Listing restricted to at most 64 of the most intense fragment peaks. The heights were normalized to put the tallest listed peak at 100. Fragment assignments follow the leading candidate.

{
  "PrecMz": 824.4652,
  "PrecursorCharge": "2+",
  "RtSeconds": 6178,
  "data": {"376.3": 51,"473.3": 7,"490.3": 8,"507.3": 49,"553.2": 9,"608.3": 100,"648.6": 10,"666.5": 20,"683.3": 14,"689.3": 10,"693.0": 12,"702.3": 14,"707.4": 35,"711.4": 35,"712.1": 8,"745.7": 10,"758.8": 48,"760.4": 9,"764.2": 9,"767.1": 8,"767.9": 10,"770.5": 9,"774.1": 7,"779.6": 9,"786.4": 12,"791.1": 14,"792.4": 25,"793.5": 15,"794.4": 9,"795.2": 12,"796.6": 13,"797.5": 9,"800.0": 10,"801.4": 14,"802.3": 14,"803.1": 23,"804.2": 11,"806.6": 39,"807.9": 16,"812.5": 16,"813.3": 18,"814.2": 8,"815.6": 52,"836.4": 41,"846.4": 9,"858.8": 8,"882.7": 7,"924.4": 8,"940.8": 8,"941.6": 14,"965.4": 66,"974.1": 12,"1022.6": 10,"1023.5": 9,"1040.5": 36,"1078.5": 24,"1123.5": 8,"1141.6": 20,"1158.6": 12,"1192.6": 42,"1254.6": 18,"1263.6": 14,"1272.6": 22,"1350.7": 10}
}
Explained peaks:
- 376.3: y1+
- 507.3: y2+
- 608.3: y3+
- 707.4: y4+
- 836.4: y5+
- 965.4: y6+
- 1078.5: y7+
- 1192.6: y8+
- 1263.6: y9+
- 1350.7: y10+
- 711.4: y11++
- 767.9: y12++
- 683.3: b7+
- 812.5: b8+
- 941.6: b9+
- 1040.5: b10+
- 1141.6: b11+
- 1272.6: b12+
- 490.3: y2-NH3+
- 553.2: b6-NH3+
- 666.5: b7-NH3+
- 924.4: b9-NH3+
- 1022.6: b10-H2O+
- 1123.5: b11-H2O+
- 1254.6: b12-H2O+
- 815.6: prec-H2O++
- 1023.5: b10-H2O+ M+1
Plausible peptides:
- LLASANLEEVTMK[TMT6plex]: firm, 99%
Elemental formula: C69[13C]4H127N16[15N]O23S; Intensity explained: 60%; Backbone bonds with an ion: 12 of 12; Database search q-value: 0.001; Source protein: Protein DEK (DEK, P35659); Measured neutral mass: 1646.916 Da

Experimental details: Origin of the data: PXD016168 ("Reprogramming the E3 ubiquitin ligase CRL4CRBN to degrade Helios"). Species: Homo sapiens. Sample details: run type: fraction series; strain: Jurkat; material: cells; health: T-cell acute lymphoblastic leukemia cell line; time: 4 hours; tmt channels: vehicle (DMSO) x3, ALV1 1 µM, ALV2 1 µM; fraction: 6. Cleaved with trypsin. Note that the data were acquired on Orbitrap Fusion Lumos with CID fragmentation. Expect fragment mass errors of up to 0.5 m/z.